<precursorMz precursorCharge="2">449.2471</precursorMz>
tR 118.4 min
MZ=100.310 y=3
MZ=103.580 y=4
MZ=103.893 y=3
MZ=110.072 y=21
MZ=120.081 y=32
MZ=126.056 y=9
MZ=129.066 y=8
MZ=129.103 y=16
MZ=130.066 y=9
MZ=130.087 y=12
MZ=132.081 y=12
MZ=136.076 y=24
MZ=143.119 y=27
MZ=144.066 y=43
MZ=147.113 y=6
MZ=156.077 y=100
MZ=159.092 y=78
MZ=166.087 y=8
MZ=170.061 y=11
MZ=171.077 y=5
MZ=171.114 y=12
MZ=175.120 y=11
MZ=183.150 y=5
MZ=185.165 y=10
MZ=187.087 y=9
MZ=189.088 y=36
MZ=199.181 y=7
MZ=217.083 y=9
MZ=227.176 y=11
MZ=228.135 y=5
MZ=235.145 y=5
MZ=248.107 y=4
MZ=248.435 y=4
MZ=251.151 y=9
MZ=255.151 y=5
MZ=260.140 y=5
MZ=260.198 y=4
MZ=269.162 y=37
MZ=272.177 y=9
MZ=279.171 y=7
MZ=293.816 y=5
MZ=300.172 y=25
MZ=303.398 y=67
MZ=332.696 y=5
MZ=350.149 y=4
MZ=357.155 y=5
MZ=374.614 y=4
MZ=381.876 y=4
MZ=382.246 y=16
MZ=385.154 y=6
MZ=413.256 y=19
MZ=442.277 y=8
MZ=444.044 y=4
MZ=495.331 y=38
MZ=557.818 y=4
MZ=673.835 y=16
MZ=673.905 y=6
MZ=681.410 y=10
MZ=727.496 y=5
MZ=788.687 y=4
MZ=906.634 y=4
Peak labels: y1 = 156.077, y2 = 269.162, y3 = 382.246, y4 = 495.331, y5 = 681.410, b2 = 217.083, y2-H2O = 251.151, b3-H2O = 385.154, a2 = 189.088, internal-WLL = 413.256, imm H = 110.072, imm W = 159.092
Proposed peptide: DTWLLIH
Conf.: 0.98
Modifications: none; Precursor error: +4.5 ppm; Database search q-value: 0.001; Observed mass: 896.480 Da

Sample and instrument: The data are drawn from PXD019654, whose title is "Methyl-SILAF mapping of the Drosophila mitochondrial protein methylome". Organism: Drosophila melanogaster. The peptides come from proteins digested with trypsin. The technique used to fragment the peptides was HCD.